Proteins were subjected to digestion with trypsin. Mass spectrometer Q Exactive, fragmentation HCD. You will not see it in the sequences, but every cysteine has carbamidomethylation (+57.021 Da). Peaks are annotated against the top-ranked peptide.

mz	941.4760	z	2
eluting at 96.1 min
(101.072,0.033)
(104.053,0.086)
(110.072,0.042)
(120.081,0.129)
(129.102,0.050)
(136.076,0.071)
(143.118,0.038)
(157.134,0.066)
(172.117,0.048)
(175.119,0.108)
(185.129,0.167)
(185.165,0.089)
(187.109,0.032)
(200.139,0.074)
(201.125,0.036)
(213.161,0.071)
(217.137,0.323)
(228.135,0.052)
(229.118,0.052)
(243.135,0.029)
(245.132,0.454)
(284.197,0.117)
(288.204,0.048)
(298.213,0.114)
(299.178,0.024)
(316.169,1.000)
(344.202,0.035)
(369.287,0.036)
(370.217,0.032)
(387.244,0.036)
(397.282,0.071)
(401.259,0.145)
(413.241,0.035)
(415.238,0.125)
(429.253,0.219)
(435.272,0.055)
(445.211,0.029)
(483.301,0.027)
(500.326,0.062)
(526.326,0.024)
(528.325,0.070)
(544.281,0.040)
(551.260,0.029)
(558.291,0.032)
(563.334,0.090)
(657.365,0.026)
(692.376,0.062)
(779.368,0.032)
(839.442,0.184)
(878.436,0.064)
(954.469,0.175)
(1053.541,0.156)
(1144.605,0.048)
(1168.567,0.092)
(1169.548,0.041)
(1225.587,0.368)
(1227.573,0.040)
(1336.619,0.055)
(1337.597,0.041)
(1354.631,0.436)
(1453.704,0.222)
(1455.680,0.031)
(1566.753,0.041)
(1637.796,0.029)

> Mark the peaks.
175.119 y1+, 288.204 y2+, 435.272 y3+, 563.334 y4+, 692.376 y5+, 839.442 y6+, 954.469 y7+, 1053.541 y8+, 1168.567 y9+, 1225.587 y10+, 1354.631 y11+, 1453.704 y12+, 245.132 b2+, 316.169 b3+, 429.253 b4+, 528.325 b5+, 657.365 b6+, 1336.619 y11-H2O+, 1337.597 y11-NH3+, 217.137 a2+, 401.259 a4+, 500.326 a5+, 157.134 internal LA-CO, 185.129 internal LA, 185.165 internal LV-CO, 201.125 internal VE-CO, 213.161 internal LV, 229.118 internal VE, 284.197 internal ALV, 298.213 internal LAL, 397.282 internal LALV, 413.241 internal ALVE, 101.072 immonium Q, 104.053 immonium M, 120.081 immonium F

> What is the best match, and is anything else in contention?
MLALVEGDVDFEQFLR (prob. 0.99)

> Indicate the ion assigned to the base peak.
The peak at m/z 316.169 is assigned to b3+, which represents the first 3 residues (MLA), charge 1+.

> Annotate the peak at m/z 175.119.
You are looking at y1+ at m/z 175.119, which corresponds to the last residue (R), charge 1+.

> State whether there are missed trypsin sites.
No missed cleavages.